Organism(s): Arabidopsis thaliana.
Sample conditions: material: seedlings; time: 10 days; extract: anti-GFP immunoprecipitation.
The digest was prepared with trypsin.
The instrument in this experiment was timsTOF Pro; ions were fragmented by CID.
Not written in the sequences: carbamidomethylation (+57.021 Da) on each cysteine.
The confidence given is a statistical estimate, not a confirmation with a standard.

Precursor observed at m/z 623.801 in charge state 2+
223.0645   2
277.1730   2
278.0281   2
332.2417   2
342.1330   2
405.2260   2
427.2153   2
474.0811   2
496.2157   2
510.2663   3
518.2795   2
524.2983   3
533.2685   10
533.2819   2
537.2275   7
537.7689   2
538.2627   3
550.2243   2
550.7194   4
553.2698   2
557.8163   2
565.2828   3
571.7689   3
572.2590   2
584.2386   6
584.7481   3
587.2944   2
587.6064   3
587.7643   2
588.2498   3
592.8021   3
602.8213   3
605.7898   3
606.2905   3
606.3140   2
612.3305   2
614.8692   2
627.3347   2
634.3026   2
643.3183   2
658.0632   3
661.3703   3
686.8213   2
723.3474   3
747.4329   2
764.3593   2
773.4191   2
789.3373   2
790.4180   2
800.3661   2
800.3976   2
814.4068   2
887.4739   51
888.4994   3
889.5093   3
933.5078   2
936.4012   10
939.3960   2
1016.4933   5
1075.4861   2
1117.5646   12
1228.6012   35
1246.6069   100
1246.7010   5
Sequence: ETEPEKQETR (0.99)
Modified residues: none
Calculated monoisotopic mass: 1245.5837 Da
Backbone bonds with an ion: 6 of 9
Measured neutral mass: 1245.587 Da
Order not fixed by the main ion series: Q7-R10
Assigned peaks: [(533.2685, "y4"), (661.3703, "y5"), (790.4180, "y6"), (887.4739, "y7"), (1016.4933, "y8"), (1117.5646, "y9"), (342.1330, "b3-H2O"), (1246.6069, "precursor")]